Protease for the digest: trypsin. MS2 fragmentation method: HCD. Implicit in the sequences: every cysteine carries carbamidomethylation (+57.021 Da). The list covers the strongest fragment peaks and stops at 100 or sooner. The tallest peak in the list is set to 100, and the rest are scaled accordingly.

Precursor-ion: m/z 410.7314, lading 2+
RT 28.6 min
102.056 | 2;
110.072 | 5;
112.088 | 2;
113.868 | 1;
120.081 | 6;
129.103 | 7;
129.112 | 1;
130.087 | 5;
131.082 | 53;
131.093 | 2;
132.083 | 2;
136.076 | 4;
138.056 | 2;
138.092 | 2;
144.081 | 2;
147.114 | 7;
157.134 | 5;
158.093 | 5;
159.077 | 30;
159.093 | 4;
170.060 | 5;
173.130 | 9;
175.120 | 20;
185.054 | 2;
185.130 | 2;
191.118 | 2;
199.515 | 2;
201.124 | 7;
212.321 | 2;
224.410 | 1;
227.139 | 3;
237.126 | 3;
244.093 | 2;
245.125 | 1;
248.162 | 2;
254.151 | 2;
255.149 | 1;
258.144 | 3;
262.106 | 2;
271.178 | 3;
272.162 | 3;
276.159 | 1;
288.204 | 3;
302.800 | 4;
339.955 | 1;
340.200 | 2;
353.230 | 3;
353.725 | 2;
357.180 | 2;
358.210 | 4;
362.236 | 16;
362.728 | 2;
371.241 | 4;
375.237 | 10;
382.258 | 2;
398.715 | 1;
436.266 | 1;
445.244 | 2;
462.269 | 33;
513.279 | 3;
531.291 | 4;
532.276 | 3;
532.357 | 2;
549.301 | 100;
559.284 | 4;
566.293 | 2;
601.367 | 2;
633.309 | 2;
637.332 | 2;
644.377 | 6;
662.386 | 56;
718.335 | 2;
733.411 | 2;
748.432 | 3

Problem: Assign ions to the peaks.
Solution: y5 549.301; y6 662.386; a2 131.082; y4 462.269; b2 159.077; y1 175.120; y3 375.237; internal-LS-CO 173.130; internal-LS 201.124; y6-H2O 644.377; internal-AL-CO 157.134; y1-NH3 158.093; y5-H2O 531.291; y3-NH3 358.210; b3 272.162; y2 288.204; y2-NH3 271.178; y5-NH3 532.276; R-NH3 immonium 112.088; b3-H2O 254.151; internal-SSS-H2O 244.093; internal-SSS 262.106; internal-AL 185.130; y4-NH3 445.244

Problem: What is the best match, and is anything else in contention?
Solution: SALSSSLR
How sure: 0.99

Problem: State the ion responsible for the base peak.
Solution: It is y5 at m/z 549.301: the last 5 residues (SSSLR), charge 1+.

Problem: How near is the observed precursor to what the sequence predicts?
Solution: Referenced to the computed m/z of 410.7298, the error is +3.9 ppm.